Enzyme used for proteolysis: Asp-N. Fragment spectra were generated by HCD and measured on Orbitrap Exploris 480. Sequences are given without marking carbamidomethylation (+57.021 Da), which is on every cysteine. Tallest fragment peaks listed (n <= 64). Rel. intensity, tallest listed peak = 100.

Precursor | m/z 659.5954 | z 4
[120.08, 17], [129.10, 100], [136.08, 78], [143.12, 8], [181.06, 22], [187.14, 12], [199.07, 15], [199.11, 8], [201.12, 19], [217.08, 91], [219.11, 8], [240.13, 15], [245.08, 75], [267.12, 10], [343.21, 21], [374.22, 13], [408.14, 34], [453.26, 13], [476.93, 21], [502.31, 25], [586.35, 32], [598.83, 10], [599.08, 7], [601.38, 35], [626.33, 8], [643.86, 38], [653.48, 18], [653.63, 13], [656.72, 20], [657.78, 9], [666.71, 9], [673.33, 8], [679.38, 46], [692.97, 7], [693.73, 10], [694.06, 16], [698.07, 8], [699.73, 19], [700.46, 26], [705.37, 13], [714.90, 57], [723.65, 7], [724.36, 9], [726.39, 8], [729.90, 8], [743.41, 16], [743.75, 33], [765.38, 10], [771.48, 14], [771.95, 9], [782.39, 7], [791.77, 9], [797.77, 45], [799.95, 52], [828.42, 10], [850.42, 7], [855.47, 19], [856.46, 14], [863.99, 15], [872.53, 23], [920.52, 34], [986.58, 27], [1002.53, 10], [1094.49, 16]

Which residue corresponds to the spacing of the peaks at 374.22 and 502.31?
Taking the difference yields 128.09, in agreement with lysine (K), residue mass 128.09.

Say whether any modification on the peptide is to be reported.
No, none.

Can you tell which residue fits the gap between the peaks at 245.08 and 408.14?
The distance between the peaks is 163.06, which fits the residue mass of tyrosine (Y), 163.06.

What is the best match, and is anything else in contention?
DEYMEKLQGLAADGKNTAVVKQAR
Probability correct: 99%
Other candidates: none

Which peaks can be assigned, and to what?
immonium Y 136.08
a(2) 217.08
b(2) 245.08
y(3) 374.22
b(3) 408.14
y(13)+++ 453.26
y(14)+++ 476.93
y(4) 502.31
y(11)++ 586.35
y(5) 601.38
y(12)++ 643.86
y(19)+++ 656.72
y(13)++ 679.38
y(20)+++ 699.73
y(14)++ 714.90
y(21)+++ 743.41
y(21)+++ 13C 743.75
y(7) 771.48
y(22)+++ 797.77
y(16)++ 799.95
y(17)-NH3++ 855.47
y(17)++ 863.99
y(8) 872.53
y(18)++ 920.52
y(9) 986.58
b(9) 1094.49

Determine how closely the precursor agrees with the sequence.
Using the theoretical m/z of 659.5932, one obtains an error of +3.4 ppm.

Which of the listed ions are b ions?
b2, b3 and b9.